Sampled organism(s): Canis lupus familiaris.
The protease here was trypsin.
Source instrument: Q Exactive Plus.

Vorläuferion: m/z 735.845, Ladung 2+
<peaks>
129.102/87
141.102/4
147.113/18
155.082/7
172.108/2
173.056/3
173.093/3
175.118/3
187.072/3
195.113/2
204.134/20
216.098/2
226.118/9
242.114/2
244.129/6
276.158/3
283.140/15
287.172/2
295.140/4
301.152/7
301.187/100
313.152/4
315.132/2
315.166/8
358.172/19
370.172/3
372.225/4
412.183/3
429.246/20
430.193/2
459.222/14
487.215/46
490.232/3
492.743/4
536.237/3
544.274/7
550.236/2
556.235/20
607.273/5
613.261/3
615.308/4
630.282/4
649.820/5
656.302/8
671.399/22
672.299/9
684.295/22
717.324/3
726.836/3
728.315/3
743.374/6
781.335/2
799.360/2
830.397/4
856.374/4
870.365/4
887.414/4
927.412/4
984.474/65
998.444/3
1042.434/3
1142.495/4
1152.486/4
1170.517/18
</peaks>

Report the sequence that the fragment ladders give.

At charge 2+, a precursor m/z of 735.845 gives a neutral mass of 1469.675 Da.

y-ion ladder, read starting at the C-terminus, from H2O plus a proton (19.018):
y1 147.113: +128.095 = K
y2 204.134: +57.021 = G
y3 301.187: +97.053 = P
y4 372.225: +71.038 = A
y5 429.246: +57.021 = G
y6 544.274: +115.028 = D
y7 615.308: +71.034 = A
y(n) 743.374: +128.066 = a gap (could be Q, or A + G, in either order)
y(n) 830.397: +87.023 = S
y(n) 887.414: +57.017 = G
y(n) 984.474: +97.060 = P
Last y -> MH+ (whole peptide): 486.21 = an unassigned stretch

Beginning at a proton (1.007), read the b ions from the N-terminus:
b2 173.056: +172.049 = a gap (could be D + G, in either order)
b3 301.152: +128.096 = K
b4 358.172: +57.020 = G
b5 487.215: +129.043 = E
b(n) 728.315: +241.100 = an unassigned stretch
b(n) 799.360: +71.045 = A
b(n) 856.374: +57.014 = G
b(n) 927.412: +71.038 = A
b(n) 1042.434: +115.022 = D

Putting the steps together: {172.049}KGEPGSAGADGAPGK. This is not a full sequence.

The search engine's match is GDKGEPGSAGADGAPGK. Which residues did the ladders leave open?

Gap 172.049 -> GD (172.048)
Total: 1469.675 Da calculated, 1469.675 Da from the precursor.

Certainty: 99%
Assigned peaks: y1-H2O (129.102), y1 (147.113), internal-PG (155.082), b2 (173.056), internal-GE (187.072), y2 (204.134), internal-GSA (216.098), internal-GAP (226.118), internal-PGS (242.114), internal-DK (244.129), b3-H2O (283.140), b3 (301.152), y3 (301.187), internal-PGSA (313.152), internal-AGAD (315.132), internal-KGE (315.166), b4 (358.172), internal-PGSAG (370.172), y4 (372.225), y5 (429.246), internal-DKGE (430.193), a5 (459.222), b5 (487.215), y12++ (492.743), y6 (544.274), b13++ (550.236), y7 (615.308), y15++ (649.820), precursor-H2O++ (726.836), b8 (728.315), y9 (743.374), b9 (799.360), y10 (830.397), b10 (856.374), y11 (887.414), b11 (927.412), y12 (984.474), b12 (1042.434), b14-H2O (1152.486), b14 (1170.517)